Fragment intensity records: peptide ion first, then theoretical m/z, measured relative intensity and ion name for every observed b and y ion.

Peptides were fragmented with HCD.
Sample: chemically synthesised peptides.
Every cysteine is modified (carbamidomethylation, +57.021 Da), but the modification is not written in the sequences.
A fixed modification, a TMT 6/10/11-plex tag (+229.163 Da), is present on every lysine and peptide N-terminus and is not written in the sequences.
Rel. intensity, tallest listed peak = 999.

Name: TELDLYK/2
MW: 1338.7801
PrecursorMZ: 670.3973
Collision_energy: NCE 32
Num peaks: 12
331.218 90 b1
376.276 320 y1
460.260 380 b2
539.339 350 y2
573.345 240 b3
652.423 749 y3
688.371 999 b4
767.450 260 y4
801.456 380 b5
880.534 270 y5
964.519 240 b6
1009.577 330 y6

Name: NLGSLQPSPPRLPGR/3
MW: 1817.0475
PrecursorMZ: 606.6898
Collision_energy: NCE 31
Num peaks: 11
175.119 571 y1
344.213 143 b1
396.746 143 y7²⁺
488.788 285 y9²⁺
601.351 999 b4
681.386 285 y13²⁺
714.435 428 b5
737.928 285 y14²⁺
822.475 428 b14²⁺
842.493 571 b6
976.569 143 y9

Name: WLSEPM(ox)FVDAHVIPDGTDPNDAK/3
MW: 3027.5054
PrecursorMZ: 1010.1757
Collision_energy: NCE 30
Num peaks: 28
376.276 160 y1
416.250 80 b1
447.313 300 y2
529.334 70 b2
562.340 30 y3
616.366 30 b3
629.809 60 y10²⁺
686.351 40 y11²⁺
745.408 320 b4
773.435 759 y5
779.882 659 b11²⁺
804.415 20 y13²⁺
829.416 390 b12²⁺
839.934 30 y14²⁺
885.958 290 b13²⁺
888.462 40 y6
989.510 230 y7
991.998 30 b15²⁺
1046.532 240 y8
1128.546 50 b18²⁺
1136.565 50 b7
1161.558 50 y9
1235.633 50 b8
1258.611 999 y10
1350.660 120 b9
1371.695 260 y11
1421.697 240 b10
1470.764 50 y12

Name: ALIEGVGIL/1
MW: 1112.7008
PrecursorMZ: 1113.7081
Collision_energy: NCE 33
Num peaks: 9
301.207 450 b1
414.291 999 b2
527.375 839 b3
587.340 10 y6
656.418 889 b4
713.440 969 b5
812.508 759 b6
869.529 849 b7
982.613 440 b8

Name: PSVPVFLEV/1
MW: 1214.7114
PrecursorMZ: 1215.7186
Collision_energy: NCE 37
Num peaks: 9
327.223 20 b1
414.255 999 b2
513.323 619 b3
610.376 80 b4
703.403 10 y6
709.445 170 b5
856.513 100 b6
969.597 40 b7
1098.640 30 b8

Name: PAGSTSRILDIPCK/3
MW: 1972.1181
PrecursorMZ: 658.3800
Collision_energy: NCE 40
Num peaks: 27
317.183 90 y3²⁺
376.276 390 y1
398.260 90 b2
443.751 180 b7²⁺
455.282 70 b3
500.293 30 b8²⁺
536.306 240 y2
542.314 100 b4
556.835 50 b9²⁺
614.348 859 b10²⁺
633.359 999 y3
643.361 130 b5
665.889 20 y9²⁺
670.890 50 b11²⁺
716.413 10 y10²⁺
719.417 30 b12²⁺
730.393 80 b6
746.443 490 y4
759.929 10 y11²⁺
788.440 50 y12²⁺
823.958 50 y13²⁺
861.470 100 y5
886.494 30 b7
974.554 90 y6
1087.638 60 y7
1227.689 150 b10
1340.774 30 b11